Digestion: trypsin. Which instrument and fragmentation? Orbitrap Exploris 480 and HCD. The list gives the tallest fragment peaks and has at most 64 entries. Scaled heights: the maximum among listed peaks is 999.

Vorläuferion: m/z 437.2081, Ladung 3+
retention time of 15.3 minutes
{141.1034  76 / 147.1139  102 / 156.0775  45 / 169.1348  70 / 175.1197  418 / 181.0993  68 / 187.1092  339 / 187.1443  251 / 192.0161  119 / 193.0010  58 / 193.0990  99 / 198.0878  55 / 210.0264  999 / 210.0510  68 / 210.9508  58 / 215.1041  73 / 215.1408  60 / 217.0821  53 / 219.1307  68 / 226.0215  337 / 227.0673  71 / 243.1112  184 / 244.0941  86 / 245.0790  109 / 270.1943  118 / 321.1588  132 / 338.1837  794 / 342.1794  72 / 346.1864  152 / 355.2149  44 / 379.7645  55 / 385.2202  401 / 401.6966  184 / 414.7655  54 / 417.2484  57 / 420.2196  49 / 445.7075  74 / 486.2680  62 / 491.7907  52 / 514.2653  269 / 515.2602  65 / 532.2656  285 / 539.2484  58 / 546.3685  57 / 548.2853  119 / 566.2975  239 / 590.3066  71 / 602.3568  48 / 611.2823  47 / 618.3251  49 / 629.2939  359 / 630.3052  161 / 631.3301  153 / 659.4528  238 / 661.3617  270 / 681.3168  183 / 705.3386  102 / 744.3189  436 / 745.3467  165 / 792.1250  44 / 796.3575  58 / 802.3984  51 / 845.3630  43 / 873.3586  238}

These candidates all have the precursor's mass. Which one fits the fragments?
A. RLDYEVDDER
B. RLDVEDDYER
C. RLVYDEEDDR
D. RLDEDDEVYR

It is D, RLDEDDEVYR.

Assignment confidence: confident, 99%
Peak identities:
175.1197  y1+
338.1837  y2+
219.1307  y3++
566.2975  y4+
681.3168  y5+
796.3575  y6+
270.1943  b2+
385.2202  b3+
514.2653  b4+
629.2939  b5+
744.3189  b6+
873.3586  b7+
321.1588  y2-NH3+
420.2196  y3-NH3+
548.2853  y4-H2O+
611.2823  b5-H2O+
486.2680  a4+
845.3630  a7+